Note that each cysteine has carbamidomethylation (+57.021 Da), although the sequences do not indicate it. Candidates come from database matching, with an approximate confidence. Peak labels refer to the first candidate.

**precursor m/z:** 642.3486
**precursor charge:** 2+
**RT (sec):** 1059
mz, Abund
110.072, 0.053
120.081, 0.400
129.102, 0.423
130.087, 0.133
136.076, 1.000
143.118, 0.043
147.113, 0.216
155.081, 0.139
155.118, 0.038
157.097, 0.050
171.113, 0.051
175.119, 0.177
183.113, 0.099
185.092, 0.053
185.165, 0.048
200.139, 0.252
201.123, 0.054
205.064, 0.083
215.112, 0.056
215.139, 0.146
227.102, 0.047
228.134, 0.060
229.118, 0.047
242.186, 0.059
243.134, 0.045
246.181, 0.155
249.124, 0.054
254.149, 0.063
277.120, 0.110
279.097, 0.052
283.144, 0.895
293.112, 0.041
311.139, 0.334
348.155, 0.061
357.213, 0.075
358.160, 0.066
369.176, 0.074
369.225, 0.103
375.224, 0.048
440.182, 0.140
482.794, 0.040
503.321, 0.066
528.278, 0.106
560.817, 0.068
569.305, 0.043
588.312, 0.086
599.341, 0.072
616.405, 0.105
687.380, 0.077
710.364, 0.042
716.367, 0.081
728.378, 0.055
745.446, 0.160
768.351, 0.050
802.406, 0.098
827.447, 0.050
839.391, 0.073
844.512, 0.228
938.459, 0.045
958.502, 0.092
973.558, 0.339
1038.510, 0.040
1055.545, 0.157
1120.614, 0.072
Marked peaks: 147.11 (y1 +K) | 246.18 (y2 +V) | 375.22 (y3 +E) | 503.32 (y4 +K) | 616.41 (y5 +L) | 745.45 (y6 +E) | 844.51 (y7 +V) | 973.56 (y8 +E) | 1120.61 (y9 +F) | 560.82 (y9++) | 311.14 (b2 +YF) | 440.18 (b3 +E) | 1038.51 (b8) | 129.10 (y1-H2O) | 130.09 (y1-NH3) | 357.21 (y3-H2O) | 283.14 (a2) | 201.12 (int(EV-CO)) | 215.14 (int(EL-CO)) | 229.12 (int(EV)) | 242.19 (int(LK)) | 243.13 (int(EL)) | 249.12 (int(FE-CO)) | 277.12 (int(FE)) | 358.16 (int(EVE)) | 120.08 (Imm-F) | 136.08 (Imm-Y)
What it could be: {"YFEVELKEVK": "99%"}
Modified residues: none | Formula: C61H94N12O18 | Calculated mass: 1282.6809 Da | Precursor error: +1.4 ppm | Bonds covered: 9 of 9 | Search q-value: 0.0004 | Neutral mass: 1282.683 Da | Residues whose order the peaks leave open: none

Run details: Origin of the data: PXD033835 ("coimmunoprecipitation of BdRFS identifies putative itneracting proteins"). Material from Brachypodium distachyon was analysed. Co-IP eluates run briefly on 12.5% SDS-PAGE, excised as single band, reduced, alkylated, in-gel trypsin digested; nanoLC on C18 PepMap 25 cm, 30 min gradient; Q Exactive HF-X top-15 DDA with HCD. Recorded for this sample: material: leaf; health: healthy; extract: co-immunoprecipitation eluate, in-gel trypsin digest. The proteins had been digested by trypsin. Fragmented using HCD.